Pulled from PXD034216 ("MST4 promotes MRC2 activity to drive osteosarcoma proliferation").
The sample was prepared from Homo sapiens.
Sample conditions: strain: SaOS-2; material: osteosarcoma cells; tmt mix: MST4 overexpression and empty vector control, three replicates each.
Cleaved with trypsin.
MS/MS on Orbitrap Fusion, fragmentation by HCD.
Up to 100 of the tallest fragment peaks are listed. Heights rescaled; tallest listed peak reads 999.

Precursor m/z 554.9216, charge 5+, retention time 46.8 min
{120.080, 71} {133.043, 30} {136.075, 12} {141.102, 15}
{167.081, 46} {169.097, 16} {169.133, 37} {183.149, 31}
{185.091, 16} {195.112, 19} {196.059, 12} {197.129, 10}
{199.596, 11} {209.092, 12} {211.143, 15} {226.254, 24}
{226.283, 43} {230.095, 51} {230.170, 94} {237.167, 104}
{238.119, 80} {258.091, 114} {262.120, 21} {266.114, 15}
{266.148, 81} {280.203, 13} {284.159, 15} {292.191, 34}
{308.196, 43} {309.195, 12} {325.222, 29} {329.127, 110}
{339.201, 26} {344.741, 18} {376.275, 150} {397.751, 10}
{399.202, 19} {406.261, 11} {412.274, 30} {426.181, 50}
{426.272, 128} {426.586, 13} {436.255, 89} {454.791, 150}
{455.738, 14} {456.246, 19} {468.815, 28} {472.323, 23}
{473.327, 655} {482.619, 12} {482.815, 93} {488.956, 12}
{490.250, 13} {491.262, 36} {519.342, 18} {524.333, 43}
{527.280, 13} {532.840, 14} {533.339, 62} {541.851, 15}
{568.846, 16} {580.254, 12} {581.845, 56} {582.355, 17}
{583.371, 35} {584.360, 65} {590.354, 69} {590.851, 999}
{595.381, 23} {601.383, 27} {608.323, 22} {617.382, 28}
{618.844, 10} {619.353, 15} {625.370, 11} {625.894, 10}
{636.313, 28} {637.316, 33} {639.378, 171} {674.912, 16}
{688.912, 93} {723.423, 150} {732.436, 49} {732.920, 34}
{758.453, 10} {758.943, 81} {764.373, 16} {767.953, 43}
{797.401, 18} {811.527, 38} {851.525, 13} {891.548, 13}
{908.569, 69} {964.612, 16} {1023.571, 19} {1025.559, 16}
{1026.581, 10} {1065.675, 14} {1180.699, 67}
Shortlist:
  (+229.16)-K(+229.16)TYITDPVSAPC(+57.02)APPLQPK(+229.16), very strong
PTMs: a TMT 6/10/11-plex tag on the N-terminus, a TMT 6/10/11-plex tag on K1, carbamidomethylation on C12 and a TMT 6/10/11-plex tag on K19 | Calculated mass: 2769.5708 Da | Mass error: +0.3 ppm | Backbone bonds with an ion: 14 of 18 | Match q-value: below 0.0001 | Protein match: Lipoma-preferred partner (LPP, Q93052) | Protein positions: 353-371
Ion assignments:
376.275	y1
473.327	y2
237.167	y2 2+
601.383	y3
811.527	y5
406.261	y5 2+
908.569	y6
454.791	y6 2+
618.844	y9 2+
344.741	b2 2+
851.525	b3
426.272	b3 2+
964.612	b4
482.815	b4 2+
1065.675	b5
533.339	b5 2+
1180.699	b6
590.851	b6 2+
639.378	b7 2+
688.912	b8 2+
732.436	b9 2+
767.953	b10 2+
584.360	y3-NH3
397.751	y5-NH3 2+
891.548	y6-NH3
524.333	b5-H2O 2+
581.845	b6-H2O 2+
723.423	b9-H2O 2+
758.943	b10-H2O 2+
141.102	int(AP-CO)
169.097	int(AP)
169.133	int(PV-CO)
183.149	int(PL-CO)
195.112	int(PP)
197.129	int(PV)
211.143	int(PL)
230.095	int(PC(+57.02)-CO)
258.091	int(PC(+57.02))
266.148	int(APP)
284.159	int(PVS)
308.196	int(PPL)
329.127	int(APC(+57.02))
339.201	int(PLQ)
426.181	int(PC(+57.02)AP)
436.255	int(PPLQ)
636.313	int(PC(+57.02)APPL)
133.043	C(cam) immonium
136.075	Y immonium
230.170	whole tag